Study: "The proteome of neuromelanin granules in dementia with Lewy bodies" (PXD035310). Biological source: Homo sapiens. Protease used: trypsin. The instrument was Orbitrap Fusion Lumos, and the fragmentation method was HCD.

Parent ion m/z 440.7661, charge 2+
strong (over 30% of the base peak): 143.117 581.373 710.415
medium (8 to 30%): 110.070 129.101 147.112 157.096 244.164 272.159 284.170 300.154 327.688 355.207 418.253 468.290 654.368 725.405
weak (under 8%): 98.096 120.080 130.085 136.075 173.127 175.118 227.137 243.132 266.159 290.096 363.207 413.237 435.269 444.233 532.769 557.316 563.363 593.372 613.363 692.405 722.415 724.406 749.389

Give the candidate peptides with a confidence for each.
[Carbamidomethyl]-IELLAHK
Certainty: fairly confident, 85%

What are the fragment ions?
y1 147.112
y2 284.170
y3 355.207
y4 468.290
y5 581.373
y6 710.415
b2 300.154
b3 413.237
y1-H2O 129.101
y1-NH3 130.085
y2-H2O 266.159
y6-H2O 692.405
a1 143.117
a2 272.159
int. EL 243.132
int. LLAH 435.269
Imm-H 110.070

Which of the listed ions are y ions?
y1, y2, y3, y4, y5 and y6.